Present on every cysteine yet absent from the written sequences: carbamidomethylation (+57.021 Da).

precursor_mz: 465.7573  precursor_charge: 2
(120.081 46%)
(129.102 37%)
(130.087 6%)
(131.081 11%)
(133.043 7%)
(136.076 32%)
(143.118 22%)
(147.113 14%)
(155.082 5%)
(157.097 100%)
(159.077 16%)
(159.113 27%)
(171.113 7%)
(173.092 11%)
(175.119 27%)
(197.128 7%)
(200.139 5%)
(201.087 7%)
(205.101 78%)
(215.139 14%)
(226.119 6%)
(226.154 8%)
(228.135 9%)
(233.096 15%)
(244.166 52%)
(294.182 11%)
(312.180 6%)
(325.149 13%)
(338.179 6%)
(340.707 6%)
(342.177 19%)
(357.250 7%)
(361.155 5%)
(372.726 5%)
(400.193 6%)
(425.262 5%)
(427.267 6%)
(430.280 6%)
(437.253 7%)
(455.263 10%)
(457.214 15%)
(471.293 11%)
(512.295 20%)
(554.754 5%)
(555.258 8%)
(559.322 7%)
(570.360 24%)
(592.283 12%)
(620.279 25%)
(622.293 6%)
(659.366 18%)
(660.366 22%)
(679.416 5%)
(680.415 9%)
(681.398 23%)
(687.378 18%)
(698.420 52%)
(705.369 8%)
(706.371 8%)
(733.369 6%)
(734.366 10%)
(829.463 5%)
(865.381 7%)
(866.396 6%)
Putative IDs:
* TMQVNLPK | confident
PTMs: none; Bond coverage: 7 of 7; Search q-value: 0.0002; Source protein: Serpin domain-containing protein (serpinf2a, A0A8C4DNB5); Protein positions: 315-322; Neutral mass: 929.500 Da; Order not fixed by the main ion series: none
Peak identities: y1+ = 147.113 | y2+ = 244.166 | y3+ = 357.250 | y4+ = 471.293 | y5+ = 570.360 | y6+ = 698.420 | y7+ = 829.463 | b2+ = 233.096 | b3+ = 361.155 | y1-H2O+ = 129.102 | y1-NH3+ = 130.087 | y2-H2O+ = 226.154 | y6-NH3+ = 681.398 | a2+ = 205.101 | internal QVN = 342.177 | internal QVNL = 455.263

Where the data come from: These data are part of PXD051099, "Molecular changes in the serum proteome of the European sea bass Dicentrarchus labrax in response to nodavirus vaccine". The sample was obtained from Dicentrarchus labrax. Sample conditions: material: blood serum. The peptides result from digestion with trypsin. Measured on Orbitrap Exploris 480.